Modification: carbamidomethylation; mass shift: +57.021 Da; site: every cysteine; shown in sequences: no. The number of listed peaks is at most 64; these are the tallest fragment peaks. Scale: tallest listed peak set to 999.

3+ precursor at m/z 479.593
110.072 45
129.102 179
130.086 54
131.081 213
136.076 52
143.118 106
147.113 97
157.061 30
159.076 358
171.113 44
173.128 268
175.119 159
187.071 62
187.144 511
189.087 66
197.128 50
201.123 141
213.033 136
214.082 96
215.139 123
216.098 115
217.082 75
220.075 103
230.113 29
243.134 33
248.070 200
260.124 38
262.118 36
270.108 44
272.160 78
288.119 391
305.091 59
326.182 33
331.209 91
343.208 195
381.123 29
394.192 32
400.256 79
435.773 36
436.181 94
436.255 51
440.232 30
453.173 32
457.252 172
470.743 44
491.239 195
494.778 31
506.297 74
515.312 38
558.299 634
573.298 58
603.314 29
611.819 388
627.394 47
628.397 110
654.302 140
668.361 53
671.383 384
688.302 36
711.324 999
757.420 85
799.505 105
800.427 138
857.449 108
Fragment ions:
129.102	y1-H2O
130.086	y1-NH3
136.076	imm(Y)
147.113	y1
187.144	a2
197.128	b2-H2O
215.139	b2
494.778	y8-H2O²⁺
506.297	y4
611.819	y10²⁺
668.361	y11²⁺
Top candidate: TLSEEDKKPYVK (0.90)
Modified residues: none
Monoisotopic mass: 1435.7559 Da
Cleavages seen: 4 of 11
Protein: HMG box-containing protein (A0A0F7SYF4)
Position in protein: 78-89
Organism: Phaffia rhodozyma
Residues the ladder does not order: S3-K8, P9-V11
Likely also present: TGEITNPAR [z=2] - b2 159.076, y1 175.119, b3 288.119, y3 343.208, y4 457.252, y5 558.299, y6 671.383, y7 800.427, y8 857.449

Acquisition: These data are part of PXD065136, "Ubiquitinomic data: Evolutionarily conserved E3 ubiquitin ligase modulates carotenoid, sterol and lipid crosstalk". Sample organism: Phaffia rhodozyma. Recorded for this sample: strain: CBS 6938; material: cells; time: 12 h culture; extract: K-ε-GG ubiquitin remnant peptide enrichment. The protease used was trypsin. Instrument: Q Exactive HF-X (fragmentation by HCD).